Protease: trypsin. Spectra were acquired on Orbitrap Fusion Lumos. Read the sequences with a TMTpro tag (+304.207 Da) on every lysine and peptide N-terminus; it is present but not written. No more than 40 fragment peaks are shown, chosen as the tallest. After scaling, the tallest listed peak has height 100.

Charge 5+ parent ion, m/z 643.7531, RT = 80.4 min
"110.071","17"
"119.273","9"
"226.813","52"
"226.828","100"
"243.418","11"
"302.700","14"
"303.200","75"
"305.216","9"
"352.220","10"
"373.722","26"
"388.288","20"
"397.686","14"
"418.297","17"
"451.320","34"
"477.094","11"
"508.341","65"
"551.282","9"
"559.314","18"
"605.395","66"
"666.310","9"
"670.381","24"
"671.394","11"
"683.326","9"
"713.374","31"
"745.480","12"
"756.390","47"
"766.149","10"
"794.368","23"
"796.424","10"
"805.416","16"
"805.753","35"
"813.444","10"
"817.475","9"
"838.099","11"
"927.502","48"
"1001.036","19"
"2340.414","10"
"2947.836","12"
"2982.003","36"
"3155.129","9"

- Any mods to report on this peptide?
  Nope.

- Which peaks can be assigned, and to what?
  y(1) +K at 451.320, y(2) +G at 508.341, y(3) +P at 605.395, y(3)++ at 303.200, b(2) +MD at 551.282, b(3) +D at 666.310, b(4) +Q at 794.368, b(6)++ +LK at 670.381, b(9)++ +QSA at 813.444, b(11)++ +LD at 927.502, b(12)++ +F at 1001.036, b(13)+++ +H at 713.374, b(14)+++ +E at 756.390, b(15)+++ +F at 805.416, Imm-H at 110.071, tag ion at 305.216, b(15)+++ iso1 at 805.753

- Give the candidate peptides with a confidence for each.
  - MDDQLKQSALDFHEFPVPGK [0.99]

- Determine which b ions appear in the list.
  b2, b3, b4, b6, b9, b11, b12, b13, b14 and b15.